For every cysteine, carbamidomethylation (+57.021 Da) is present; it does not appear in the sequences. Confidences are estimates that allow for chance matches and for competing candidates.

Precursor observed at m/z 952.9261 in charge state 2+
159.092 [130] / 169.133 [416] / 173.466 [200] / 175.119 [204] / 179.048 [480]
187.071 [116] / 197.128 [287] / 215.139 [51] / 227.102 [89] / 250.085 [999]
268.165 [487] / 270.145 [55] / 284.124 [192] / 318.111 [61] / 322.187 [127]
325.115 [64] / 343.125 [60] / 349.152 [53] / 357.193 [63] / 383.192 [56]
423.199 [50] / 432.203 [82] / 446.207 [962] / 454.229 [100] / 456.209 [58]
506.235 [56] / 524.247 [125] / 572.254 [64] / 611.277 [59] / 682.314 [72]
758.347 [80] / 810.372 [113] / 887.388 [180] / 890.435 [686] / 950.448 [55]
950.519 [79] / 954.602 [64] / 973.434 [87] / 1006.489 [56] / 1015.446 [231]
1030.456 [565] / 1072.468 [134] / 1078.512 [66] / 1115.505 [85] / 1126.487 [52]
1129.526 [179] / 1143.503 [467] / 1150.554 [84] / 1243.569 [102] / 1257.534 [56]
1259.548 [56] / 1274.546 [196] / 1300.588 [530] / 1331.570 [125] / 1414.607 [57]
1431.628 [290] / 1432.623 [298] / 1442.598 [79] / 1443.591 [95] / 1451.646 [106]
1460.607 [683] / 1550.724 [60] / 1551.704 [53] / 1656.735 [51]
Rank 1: GEGSLM[Oxidation]GNIGYQTNYER, probability 0.90
PTMs: oxidation on M6; Molecular formula: C79H121N23O30S; Calculated mass: 1903.8370 Da; Error: +0.3 ppm; Matched intensity: 10%; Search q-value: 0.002
Labelled peaks:
y(1): 175.12
y(5): 682.31
y(6): 810.37
y(7): 973.43
y(8): 1030.46
b(2): 187.07

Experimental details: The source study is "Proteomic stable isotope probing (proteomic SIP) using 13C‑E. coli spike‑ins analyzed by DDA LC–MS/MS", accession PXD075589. The sample: organism: mouse gut microbiome with Escherichia coli spike-in; material: feces peptides spiked with E. coli peptides; treatment: 13C-labeled E. coli peptide spike-in; dose: 2 atom% 13C. The proteins were cleaved with trypsin. Instrument: Orbitrap Fusion (fragmentation by HCD).